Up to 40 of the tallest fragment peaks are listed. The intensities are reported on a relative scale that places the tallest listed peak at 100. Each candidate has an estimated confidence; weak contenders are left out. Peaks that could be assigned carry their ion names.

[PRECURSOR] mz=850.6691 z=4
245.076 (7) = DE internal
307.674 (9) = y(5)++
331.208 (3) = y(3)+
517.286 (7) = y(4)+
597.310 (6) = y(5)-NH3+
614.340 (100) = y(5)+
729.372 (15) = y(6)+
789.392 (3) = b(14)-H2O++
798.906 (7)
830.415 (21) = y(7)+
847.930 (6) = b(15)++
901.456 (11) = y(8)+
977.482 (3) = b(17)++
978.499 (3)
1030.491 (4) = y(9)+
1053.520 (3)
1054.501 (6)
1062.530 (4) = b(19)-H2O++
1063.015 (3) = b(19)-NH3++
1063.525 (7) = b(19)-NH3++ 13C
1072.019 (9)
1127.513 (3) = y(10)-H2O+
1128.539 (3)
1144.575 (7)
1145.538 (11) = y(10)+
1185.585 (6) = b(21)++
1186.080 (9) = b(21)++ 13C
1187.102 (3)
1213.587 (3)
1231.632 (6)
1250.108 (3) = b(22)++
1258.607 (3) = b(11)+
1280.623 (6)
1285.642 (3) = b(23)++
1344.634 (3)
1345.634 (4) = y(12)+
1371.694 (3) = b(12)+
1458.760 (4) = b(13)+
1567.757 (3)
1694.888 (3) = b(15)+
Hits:
1. NLSEILSDRETISHVMQTSLDEATDPWGVR 90%
Mods: none; Molecular formula: C144H231N41O52S; Calculated mass: 3398.6412 Da; Precursor error: +1.8 ppm; Intensity explained: 81%; Bond coverage: 14 of 29; Order not fixed by the main ion series: N1-T11, H14-V15, M16-Q17, S19-L20, G28-R30

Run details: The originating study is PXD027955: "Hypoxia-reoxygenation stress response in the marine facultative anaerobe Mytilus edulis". This one is from Mytilus edulis. Sample details: material: digestive gland mitochondria; extract: phosphoprotein enrichment; treatment: normoxic control. Enzyme used for proteolysis: trypsin. MS used: Q Exactive.